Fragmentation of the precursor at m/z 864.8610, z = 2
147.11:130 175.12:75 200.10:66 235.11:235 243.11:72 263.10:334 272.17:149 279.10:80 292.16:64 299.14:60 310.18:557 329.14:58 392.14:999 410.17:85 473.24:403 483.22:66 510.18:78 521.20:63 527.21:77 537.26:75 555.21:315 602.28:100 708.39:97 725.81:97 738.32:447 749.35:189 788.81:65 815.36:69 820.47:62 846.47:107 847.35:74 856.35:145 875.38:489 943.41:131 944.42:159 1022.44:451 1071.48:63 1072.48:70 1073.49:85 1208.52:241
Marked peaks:
175.12 y1
738.32 y7
875.38 y8
1022.44 y9
1208.52 y10
725.81 y12++
279.10 b2
521.20 b4
856.35 p-NH3++
Plausible peptides:
1) YDNQWFHGC(cam)TSTGR: 90%
Modified residues: carbamidomethylation on C9 | Elemental formula: C74H101N23O24S | Calculated mass: 1727.7111 Da | Matched intensity: 29% | Order not fixed by the main ion series: Y1-D2, N3-Q4, G8-G13
Further peaks fit a co-eluting peptide: AQEAPGQAEPPAAAEVQGAGNENEPR/3 at m/z 863.40, with b2 200.10, y2 272.17, b3 329.14, y7 815.36, y9 943.41, y10 1071.48

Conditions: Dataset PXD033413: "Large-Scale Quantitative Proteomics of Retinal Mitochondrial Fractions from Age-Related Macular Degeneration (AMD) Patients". Sample source (organism): Homo sapiens. Recorded for this sample: material: retinal pigment epithelium, organelle-enriched fraction; clinical group: no AMD (Minnesota Grading System stage 1). Protein cleavage by trypsin. Source instrument: Orbitrap Fusion Lumos.